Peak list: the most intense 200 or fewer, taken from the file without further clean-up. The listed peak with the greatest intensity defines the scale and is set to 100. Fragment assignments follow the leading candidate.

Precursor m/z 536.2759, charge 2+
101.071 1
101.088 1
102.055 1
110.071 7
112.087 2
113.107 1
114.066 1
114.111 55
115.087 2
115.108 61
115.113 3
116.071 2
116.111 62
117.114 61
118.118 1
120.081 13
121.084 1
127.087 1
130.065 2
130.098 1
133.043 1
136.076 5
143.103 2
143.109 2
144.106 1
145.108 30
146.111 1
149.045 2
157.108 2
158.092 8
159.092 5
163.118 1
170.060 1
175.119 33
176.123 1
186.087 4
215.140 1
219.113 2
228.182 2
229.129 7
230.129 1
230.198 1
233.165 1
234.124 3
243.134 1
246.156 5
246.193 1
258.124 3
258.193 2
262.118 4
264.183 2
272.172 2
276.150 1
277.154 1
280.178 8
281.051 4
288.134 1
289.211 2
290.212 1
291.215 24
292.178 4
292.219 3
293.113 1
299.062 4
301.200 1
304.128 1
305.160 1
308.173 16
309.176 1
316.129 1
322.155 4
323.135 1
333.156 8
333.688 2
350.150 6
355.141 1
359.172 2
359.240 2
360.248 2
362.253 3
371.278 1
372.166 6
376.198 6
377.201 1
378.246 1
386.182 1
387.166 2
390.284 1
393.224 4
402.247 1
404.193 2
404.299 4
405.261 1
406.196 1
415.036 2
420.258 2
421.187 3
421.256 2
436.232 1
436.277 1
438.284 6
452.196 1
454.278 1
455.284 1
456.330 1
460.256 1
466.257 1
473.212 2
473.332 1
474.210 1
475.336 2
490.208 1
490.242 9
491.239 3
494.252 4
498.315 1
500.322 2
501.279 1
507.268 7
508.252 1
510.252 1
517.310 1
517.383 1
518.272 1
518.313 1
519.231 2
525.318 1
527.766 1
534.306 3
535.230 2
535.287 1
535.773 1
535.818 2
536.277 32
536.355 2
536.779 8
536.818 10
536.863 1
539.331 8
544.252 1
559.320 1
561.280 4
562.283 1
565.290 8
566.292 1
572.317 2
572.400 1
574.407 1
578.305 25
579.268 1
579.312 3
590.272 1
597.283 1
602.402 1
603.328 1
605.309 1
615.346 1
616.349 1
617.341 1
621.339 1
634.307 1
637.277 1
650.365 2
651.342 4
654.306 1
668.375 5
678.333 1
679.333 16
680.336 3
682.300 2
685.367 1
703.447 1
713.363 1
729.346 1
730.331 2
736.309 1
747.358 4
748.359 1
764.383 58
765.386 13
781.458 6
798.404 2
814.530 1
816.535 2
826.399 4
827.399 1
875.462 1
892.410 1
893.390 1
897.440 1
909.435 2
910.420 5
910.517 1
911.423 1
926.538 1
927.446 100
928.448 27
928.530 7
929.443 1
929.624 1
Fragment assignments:
- 175.119: y1
- 246.156: y2
- 393.224: y3
- 507.268: y4
- 578.305: y5
- 764.383: y6
- 308.173: b1
- 494.252: b2
- 565.290: b3
- 679.333: b4
- 826.399: b5
- 897.440: b6
- 157.108: y1-H2O
- 158.092: y1-NH3
- 229.129: y2-NH3
- 376.198: y3-NH3
- 490.242: y4-NH3
- 561.280: y5-NH3
- 747.358: y6-NH3
- 280.178: a1
- 466.257: a2
- 651.342: a4
- 798.404: a5
- 527.766: parent-NH3++
- 536.277: parent++
- 186.087: int(AN)
- 219.113: int(FA)
- 230.129: int(WA-CO)
- 234.124: int(NF-CO)
- 258.124: int(WA)
- 262.118: int(NF)
- 333.156: int(ANF)
- 372.166: int(WAN)
- 404.193: int(ANFA)
- 112.087: immonium R-NH3
- 120.081: immonium F
- 136.076: immonium Y
- 159.092: immonium W
- 145.108: cleaved tag
- 114.111: tag reporter
- 115.108: tag reporter
- 115.113: tag reporter
- 116.111: tag reporter
- 117.114: tag reporter
- 118.118: tag reporter iso1
- 121.084: immonium F iso1
- 146.111: cleaved tag iso1
- 176.123: y1 iso1
- 309.176: b1 iso1
- 377.201: y3-NH3 iso1
- 536.779: parent++ iso1
- 562.283: y5-NH3 iso1
- 566.292: b3 iso1
- 579.312: y5 iso1
- 680.336: b4 iso1
- 748.359: y6-NH3 iso1
- 765.386: y6 iso1
- 827.399: b5 iso1
Hits: {"[iTRAQ4plex]-YWANFAR": "confident, 99%"}
Mass error: -4.4 ppm | Intensity explained: 62% | Backbone bonds with an ion: 6 of 6 | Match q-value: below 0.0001 | Order taken from the database: none

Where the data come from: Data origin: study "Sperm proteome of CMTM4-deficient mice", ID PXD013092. The sample is from Mus musculus. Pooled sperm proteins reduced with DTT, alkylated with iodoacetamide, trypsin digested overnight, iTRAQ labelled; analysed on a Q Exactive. Enzymatic digestion was performed using trypsin. The spectra were recorded on Q Exactive.